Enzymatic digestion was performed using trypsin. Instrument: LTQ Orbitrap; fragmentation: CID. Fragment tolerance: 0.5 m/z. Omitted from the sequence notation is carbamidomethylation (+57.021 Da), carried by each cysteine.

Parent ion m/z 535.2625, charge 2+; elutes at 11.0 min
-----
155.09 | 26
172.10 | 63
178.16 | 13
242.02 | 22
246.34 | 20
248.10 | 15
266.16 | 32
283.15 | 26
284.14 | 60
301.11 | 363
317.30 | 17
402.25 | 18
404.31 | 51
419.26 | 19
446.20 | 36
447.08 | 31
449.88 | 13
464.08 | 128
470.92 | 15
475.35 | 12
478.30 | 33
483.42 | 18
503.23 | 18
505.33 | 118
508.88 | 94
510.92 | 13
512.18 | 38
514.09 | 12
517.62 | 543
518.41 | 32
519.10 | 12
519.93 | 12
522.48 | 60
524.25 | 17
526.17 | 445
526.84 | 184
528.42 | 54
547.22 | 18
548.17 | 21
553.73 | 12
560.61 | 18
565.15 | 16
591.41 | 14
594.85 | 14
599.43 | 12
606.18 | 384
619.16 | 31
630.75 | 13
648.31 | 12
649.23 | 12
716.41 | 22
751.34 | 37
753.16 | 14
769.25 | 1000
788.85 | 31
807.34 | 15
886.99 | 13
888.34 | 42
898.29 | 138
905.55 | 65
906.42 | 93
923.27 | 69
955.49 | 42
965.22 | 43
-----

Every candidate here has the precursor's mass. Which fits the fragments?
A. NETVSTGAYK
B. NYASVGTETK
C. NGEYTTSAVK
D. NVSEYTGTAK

C, peptide NGEYTTSAVK.

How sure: 99%
Fragment annotation: 155.09 b2-17, 172.10 b2, 283.15 b3-18, 284.14 b3-17, 301.11 b3, 404.31 y4, 446.20 b4-18, 464.08 b4, 478.30 y9^2, 505.33 y5, 526.17 precursor-18^2, 548.17 b5-17, 606.18 y6, 751.34 y7-18, 769.25 y7, 898.29 y8, 905.55 b9-18, 906.42 b9-17, 923.27 b9, 955.49 y9